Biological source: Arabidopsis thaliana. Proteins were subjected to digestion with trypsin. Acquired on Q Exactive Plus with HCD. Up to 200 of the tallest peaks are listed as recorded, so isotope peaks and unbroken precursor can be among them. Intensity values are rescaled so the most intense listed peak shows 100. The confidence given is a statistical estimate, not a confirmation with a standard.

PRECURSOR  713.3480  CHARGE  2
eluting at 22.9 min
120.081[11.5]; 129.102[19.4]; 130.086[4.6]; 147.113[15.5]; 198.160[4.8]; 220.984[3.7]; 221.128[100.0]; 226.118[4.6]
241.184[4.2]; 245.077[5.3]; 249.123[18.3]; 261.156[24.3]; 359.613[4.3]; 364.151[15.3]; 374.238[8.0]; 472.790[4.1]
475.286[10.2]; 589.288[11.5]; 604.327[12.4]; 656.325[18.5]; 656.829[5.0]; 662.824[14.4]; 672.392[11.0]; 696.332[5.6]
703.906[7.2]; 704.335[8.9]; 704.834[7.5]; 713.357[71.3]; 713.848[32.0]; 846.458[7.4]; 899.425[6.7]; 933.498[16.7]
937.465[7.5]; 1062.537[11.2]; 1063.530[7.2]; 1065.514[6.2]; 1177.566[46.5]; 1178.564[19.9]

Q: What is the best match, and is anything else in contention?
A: TFDESK[GG]ETINK
Probability: 99%

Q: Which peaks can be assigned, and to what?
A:
ion	m/z
immonium F	120.08
y1-H2O	129.10
y1-NH3	130.09
y1	147.11
a2	221.13
int DE	245.08
b2	249.12
y2	261.16
b3	364.15
y3	374.24
y4	475.29
y9(2+)	589.29
y5	604.33
y10(2+)	662.82
precursor-H2O(2+)	704.34
precursor-H2O(2+) iso1	704.83
y6	846.46
y7	933.50
y8	1062.54
y9	1177.57
y9 iso1	1178.56

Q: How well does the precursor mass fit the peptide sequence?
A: The deviation from the calculated m/z of 713.3464 is +2.2 ppm.

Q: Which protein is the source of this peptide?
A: Plasma membrane-associated cation-binding protein 1 (PCAP1, Q96262), residues 32 to 42 (other genes whose proteins hold it: 3).

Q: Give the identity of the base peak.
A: m/z 221.128 is a2: the first 2 residues (TF), charge 1+, minus CO.